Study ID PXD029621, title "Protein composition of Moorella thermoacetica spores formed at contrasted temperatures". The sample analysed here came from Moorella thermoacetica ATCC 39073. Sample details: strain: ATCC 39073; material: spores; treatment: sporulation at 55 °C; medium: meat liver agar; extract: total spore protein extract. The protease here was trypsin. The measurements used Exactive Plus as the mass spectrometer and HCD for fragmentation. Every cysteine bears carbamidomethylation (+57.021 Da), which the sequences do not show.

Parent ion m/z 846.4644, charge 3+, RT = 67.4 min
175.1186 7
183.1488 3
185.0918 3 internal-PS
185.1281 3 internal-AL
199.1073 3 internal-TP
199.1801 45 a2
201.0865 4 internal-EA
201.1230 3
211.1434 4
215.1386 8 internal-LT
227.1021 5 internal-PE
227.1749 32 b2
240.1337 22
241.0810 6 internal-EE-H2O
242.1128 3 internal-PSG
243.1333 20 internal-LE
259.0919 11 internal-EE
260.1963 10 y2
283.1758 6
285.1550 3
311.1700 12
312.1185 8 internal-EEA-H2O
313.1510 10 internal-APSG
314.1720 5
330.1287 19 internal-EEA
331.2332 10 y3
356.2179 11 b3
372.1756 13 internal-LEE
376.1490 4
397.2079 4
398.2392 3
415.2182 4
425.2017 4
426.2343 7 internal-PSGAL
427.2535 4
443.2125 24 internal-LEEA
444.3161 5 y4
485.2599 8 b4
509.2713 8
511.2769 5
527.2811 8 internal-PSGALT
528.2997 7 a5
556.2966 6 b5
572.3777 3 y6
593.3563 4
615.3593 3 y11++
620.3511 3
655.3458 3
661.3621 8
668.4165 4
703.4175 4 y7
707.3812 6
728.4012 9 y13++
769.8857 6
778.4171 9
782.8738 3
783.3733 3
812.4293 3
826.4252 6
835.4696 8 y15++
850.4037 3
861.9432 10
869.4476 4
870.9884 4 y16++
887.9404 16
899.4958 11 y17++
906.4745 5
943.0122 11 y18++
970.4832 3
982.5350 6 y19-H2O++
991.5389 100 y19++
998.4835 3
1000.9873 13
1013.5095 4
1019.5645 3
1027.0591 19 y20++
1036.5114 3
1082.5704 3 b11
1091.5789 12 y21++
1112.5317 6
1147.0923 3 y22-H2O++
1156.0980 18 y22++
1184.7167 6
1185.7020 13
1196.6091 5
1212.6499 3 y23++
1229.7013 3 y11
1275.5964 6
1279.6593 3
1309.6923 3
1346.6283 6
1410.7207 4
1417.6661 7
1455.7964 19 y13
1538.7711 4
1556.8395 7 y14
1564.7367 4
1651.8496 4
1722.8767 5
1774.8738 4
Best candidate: ILEEAPSGALTPELRQEMGALALK
Certainty: fairly high, 90%
Theoretical neutral mass: 2536.3571 Da; Residues whose order the peaks leave open: P12-E13, L14-E17, G19-A20, L23-K24